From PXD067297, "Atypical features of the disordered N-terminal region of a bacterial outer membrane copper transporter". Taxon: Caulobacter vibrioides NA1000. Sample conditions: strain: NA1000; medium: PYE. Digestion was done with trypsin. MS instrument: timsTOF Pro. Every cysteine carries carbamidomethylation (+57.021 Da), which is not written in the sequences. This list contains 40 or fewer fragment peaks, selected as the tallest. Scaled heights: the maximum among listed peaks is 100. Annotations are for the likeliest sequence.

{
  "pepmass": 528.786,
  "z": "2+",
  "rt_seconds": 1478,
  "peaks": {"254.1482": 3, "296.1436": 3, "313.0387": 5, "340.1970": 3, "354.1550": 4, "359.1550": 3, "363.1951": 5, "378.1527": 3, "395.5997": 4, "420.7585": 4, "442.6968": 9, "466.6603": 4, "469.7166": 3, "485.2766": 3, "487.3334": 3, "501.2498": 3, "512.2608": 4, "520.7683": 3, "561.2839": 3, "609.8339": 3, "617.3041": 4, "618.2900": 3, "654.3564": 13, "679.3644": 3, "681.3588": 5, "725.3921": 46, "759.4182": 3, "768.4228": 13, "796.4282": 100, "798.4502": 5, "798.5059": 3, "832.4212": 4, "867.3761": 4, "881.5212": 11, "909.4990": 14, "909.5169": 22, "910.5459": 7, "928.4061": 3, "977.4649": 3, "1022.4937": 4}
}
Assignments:
363.1951,b7++
485.2766,y9++
617.3041,y6
654.3564,b6
725.3921,b7
796.4282,b8
881.5212,a9
909.5169,b9
Matches:
- SVRPVDAALE (99%)
Molecular formula: C45H77N13O16; Share of listed intensity explained: 59%; Bonds covered: 6 of 9; Source protein: Conserved transmembrane protein (CCNA_02678, A0A0H3CB75); Measured neutral mass: 1055.557 Da